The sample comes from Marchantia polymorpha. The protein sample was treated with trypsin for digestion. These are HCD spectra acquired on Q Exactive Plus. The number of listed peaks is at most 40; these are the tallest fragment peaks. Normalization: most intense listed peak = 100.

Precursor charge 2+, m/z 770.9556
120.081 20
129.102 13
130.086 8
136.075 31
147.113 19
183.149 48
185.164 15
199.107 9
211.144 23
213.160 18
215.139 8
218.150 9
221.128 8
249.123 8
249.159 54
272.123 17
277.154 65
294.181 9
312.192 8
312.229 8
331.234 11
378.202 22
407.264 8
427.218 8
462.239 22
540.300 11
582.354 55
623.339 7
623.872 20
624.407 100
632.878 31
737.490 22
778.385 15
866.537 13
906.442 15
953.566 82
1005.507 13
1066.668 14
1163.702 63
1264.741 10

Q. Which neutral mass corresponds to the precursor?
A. Take the m/z, subtract 1.00728, multiply what remains by 2, and you get 1539.897 Da.

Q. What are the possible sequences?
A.
- YLTPISELPPVLAK [firm]

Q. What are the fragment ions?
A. y1-H2O = 129.10 | y1-NH3 = 130.09 | Y immonium = 136.08 | y1 = 147.11 | PI-CO internal = 183.15 | VL-CO internal = 185.16 | TP internal = 199.11 | PI internal = 211.14 | VL internal = 213.16 | LT internal = 215.14 | y2 = 218.15 | a2 = 249.16 | b2 = 277.15 | PPV internal = 294.18 | LTP internal = 312.19 | y3 = 331.23 | b3 = 378.20 | LPPV internal = 407.26 | PISE internal = 427.22 | PISEL internal = 540.30 | y11++ = 582.35 | y12-H2O++ = 623.87 | y6 = 624.41 | y12++ = 632.88 | y7 = 737.49 | y8 = 866.54 | y9 = 953.57 | y11 = 1163.70 | y12 = 1264.74

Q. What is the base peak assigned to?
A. The peak at m/z 624.407 is assigned to y6, which represents the last 6 residues (PPVLAK), charge 1+.